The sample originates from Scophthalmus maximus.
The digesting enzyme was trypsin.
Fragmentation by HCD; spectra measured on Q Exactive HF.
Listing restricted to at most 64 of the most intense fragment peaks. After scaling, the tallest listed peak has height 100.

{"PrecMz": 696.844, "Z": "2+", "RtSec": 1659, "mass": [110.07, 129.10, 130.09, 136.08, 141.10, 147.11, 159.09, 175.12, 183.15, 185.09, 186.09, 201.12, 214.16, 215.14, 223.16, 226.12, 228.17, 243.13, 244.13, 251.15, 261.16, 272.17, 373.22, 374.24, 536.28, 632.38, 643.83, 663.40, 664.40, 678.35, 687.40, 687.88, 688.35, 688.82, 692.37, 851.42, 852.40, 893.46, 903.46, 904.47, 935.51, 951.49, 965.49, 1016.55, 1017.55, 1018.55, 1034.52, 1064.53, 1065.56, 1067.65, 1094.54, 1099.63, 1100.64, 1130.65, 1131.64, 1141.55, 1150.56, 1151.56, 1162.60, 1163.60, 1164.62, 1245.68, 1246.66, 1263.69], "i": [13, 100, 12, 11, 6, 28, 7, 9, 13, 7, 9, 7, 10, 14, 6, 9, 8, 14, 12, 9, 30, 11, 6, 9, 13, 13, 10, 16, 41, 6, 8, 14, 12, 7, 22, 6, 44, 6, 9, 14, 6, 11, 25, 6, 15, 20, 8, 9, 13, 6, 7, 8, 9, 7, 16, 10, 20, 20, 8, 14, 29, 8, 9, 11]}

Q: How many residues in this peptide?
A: Residues: 12.

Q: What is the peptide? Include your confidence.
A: LEGQLC[Carbamidomethyl]GVYTPR (very likely)

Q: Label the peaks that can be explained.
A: y1 175.12, y2 272.17, y3 373.22, y4 536.28, y6 692.37, y7 852.40, y8 965.49, y10 1150.56, b2 243.13, a2 215.14, imm(Y) 136.08

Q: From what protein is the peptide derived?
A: Insulin-like growth factor binding protein 2 (IGFBP2, E9NQ34), residues 64 to 75 (other genes whose proteins hold it: 1).

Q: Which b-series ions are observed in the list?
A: b2.